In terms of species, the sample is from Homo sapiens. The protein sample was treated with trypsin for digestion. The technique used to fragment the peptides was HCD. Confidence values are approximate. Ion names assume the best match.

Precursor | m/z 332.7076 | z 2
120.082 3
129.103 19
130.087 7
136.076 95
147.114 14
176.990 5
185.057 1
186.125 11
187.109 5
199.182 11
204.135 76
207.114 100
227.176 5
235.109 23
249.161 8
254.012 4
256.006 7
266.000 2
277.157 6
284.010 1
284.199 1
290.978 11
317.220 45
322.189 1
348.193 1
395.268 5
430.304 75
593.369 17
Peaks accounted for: y1 at 147.114; y2 at 204.135; y3 at 317.220; y4 at 430.304; y5 at 593.369; b2 at 235.109; b3 at 348.193; y1-H2O at 129.103; y1-NH3 at 130.087; y2-H2O at 186.125; y2-NH3 at 187.109; a2 at 207.114; int LL-CO at 199.182; int LL at 227.176; int YL-CO at 249.161; int YL at 277.157; int LLG at 284.199; immonium Y at 136.076
Candidate: AYLLGK
P(correct): 90%
Could also be: AYILGK - 10%
Theoretical neutral mass: 663.3956 Da | Intensity explained: 93%